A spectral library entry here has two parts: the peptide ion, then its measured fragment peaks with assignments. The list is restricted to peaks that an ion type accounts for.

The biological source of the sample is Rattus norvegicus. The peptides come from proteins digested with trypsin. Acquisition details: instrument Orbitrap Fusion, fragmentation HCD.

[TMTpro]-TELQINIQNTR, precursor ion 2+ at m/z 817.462
305.214/100 [cleaved tag],
776.447/93 [b(4)],
175.119/87 [y(1)],
535.305/73 [b(2)],
1099.621/59 [y(9)],
1003.575/51 [b(6)],
648.389/47 [b(3)],
406.262/38 [b(1)],
1228.664/33 [y(10)],
889.531/31 [b(5)],
745.395/30 [y(6)],
858.478/30 [y(7)],
986.538/29 [y(8)],
808.952/29 [p-NH3 2+],
518.268/26 [y(4)],
259.140/23 [y(2)-NH3],
373.183/22 [y(3)-NH3],
276.167/20 [y(2)],
631.350/19 [y(5)],
728.368/18 [y(6)-NH3],
501.242/17 [y(4)-NH3],
808.457/16 [p-H2O 2+],
1244.716/15 [b(8)],
378.268/15 [a(1)],
158.092/15 [y(1)-NH3],
507.310/13 [a(2)]
Posterior probability: 99%

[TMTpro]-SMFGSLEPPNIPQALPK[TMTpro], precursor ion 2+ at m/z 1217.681
548.372/100 [y(2)],
1056.535/53 [b(7)],
957.605/23 [y(6)],
422.240/21 [internal PPNI],
814.408/20 [b(5)],
927.493/16 [b(6)],
309.156/14 [internal PPN],
297.156/14 [internal PQA],
392.246/13 [b(1)],
451.320/13 [y(1)],
661.457/12 [y(3)],
670.355/11 [b(3)],
305.214/11 [cleaved tag],
523.287/11 [b(2)],
226.118/8 [internal PQ],
1378.837/8 [y(10)],
689.922/8 [y(10) 2+],
727.376/7 [b(4)],
1028.540/7 [a(7)],
410.240/7 [internal IPQA],
732.494/6 [y(4)],
899.498/5 [a(6)],
909.482/5 [b(6)-H2O],
796.398/5 [b(5)-H2O],
647.351/4 [internal PPNIPQ],
786.414/4 [a(5)],
212.103/4 [internal PN],
642.360/3 [a(3)],
1153.589/3 [b(8)],
1364.685/3 [b(10)],
325.187/3 [internal PNI],
495.292/3 [a(2)],
1477.767/3 [b(11)],
505.276/2 [b(2)-H2O],
1038.525/2 [b(7)-H2O],
364.251/2 [a(1)],
227.102/2 [internal EP],
198.124/1 [internal PQ-CO]
Posterior probability: 99%

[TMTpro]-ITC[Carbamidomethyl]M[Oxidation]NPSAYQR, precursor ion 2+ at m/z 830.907
798.909/100 [p-CH4SO 2+],
418.298/33 [b(1)],
1179.519/25 [y(10)-CH4SO],
175.119/22 [y(1)],
305.214/20 [cleaved tag],
390.303/18 [a(1)],
721.362/16 [y(6)],
876.456/12 [b(5)-CH4SO],
519.346/11 [b(2)],
835.405/10 [y(7)],
704.335/7 [y(6)-NH3],
679.377/7 [b(3)],
286.151/7 [y(2)-NH3],
537.278/6 [y(4)],
303.178/6 [y(2)],
466.241/6 [y(3)],
818.378/5 [y(7)-NH3],
449.214/5 [y(3)-NH3],
136.076/5 [immonium Y],
762.411/5 [b(4)-CH4SO],
918.442/5 [y(8)-CH4SO],
1078.469/4 [y(9)-CH4SO],
651.381/4 [a(3)],
256.129/3 [internal PSA],
419.192/3 [internal PSAY],
238.118/3 [internal PSA-H2O],
1469.683/3 [b(10)-NH3],
940.454/3 [b(5)]
Posterior probability: 99%